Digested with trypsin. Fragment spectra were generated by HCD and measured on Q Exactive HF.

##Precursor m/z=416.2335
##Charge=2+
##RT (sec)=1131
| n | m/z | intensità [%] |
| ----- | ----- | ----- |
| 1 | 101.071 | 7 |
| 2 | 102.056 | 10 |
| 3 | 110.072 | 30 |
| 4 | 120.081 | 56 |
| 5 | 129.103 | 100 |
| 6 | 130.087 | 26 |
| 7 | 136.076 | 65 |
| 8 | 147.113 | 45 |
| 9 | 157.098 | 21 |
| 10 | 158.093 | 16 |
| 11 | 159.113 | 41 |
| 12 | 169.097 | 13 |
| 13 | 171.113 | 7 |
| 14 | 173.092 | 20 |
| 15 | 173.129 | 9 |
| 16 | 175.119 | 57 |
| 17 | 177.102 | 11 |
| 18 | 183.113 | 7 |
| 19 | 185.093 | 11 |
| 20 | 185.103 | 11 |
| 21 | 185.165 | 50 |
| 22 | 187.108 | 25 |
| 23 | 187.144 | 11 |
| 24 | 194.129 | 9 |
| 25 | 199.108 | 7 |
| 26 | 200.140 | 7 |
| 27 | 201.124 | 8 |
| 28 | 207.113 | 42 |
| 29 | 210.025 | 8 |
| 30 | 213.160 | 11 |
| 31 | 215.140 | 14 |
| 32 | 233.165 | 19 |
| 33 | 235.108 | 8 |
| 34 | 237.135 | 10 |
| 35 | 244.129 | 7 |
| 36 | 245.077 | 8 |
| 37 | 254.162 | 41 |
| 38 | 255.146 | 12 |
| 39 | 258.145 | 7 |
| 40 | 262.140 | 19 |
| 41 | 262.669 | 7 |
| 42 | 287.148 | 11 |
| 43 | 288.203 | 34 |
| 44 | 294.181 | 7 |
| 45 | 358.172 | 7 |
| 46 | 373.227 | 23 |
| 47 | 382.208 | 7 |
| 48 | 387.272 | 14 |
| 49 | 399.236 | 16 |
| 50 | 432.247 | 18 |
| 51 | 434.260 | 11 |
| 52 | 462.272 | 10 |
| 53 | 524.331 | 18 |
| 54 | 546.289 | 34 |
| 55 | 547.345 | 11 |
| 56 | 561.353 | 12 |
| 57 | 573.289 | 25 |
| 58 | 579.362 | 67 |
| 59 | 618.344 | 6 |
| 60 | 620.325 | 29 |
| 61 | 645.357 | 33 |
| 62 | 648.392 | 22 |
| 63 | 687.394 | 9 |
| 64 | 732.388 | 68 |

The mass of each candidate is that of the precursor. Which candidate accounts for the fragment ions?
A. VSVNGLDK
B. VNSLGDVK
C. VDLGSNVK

A, namely VSVNGLDK. Count of matched b and y ions: 7 for A, 3 for B and 2 for C.

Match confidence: 99%
Assignments:
- 129.103: y1-H2O
- 732.388: y7
- 147.113: y1
- 159.113: a2
- 546.289: y5
- 645.357: y6
- 130.087: y1-NH3
- 187.108: b2
- 262.140: y2
- 432.247: y4
- 169.097: b2-H2O
- 358.172: SVNG internal
- 382.208: b4-H2O
- 244.129: y2-H2O